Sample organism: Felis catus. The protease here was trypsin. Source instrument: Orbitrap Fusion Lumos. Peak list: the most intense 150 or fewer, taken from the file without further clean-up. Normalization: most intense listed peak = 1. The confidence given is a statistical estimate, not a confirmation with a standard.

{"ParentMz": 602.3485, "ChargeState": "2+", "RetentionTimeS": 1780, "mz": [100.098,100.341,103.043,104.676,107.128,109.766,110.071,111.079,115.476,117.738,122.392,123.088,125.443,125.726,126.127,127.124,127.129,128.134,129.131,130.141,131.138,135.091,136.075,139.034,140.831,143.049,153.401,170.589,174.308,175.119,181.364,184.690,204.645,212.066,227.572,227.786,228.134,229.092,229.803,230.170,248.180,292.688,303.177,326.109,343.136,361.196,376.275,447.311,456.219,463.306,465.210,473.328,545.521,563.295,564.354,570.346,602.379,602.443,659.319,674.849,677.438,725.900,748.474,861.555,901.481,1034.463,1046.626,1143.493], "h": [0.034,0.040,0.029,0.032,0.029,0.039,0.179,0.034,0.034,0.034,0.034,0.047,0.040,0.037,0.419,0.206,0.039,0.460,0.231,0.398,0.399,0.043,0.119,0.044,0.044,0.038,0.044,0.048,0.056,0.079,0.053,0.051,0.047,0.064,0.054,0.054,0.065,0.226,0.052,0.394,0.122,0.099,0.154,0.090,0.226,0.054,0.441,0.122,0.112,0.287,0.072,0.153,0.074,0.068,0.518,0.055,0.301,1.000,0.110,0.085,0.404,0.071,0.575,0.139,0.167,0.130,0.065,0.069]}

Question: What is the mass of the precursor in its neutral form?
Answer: Evaluating 2 × (m/z − 1.00728) gives 1202.682 Da.

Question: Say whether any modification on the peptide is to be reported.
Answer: Yes. To be listed: a TMT 6/10/11-plex tag on K9.

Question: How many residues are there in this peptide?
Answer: A total of 9 residues.

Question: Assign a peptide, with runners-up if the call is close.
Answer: NNNLAITSK[TMT6plex] [0.99]

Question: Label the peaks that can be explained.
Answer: [(126.127, "reporter ion"), (127.124, "reporter ion"), (127.129, "reporter ion"), (128.134, "reporter ion"), (129.131, "reporter ion"), (130.141, "reporter ion"), (131.138, "reporter ion"), (212.066, "b2-NH3"), (228.134, "NL internal"), (229.092, "b2"), (230.170, "intact tag"), (326.109, "b3-NH3"), (343.136, "b3"), (376.275, "y1"), (456.219, "b4"), (463.306, "y2"), (564.354, "y3"), (677.438, "y4"), (748.474, "y5"), (861.555, "y6")]

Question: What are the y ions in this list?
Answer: y1, y2, y3, y4, y5 and y6.

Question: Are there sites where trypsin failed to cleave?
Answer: None were missed.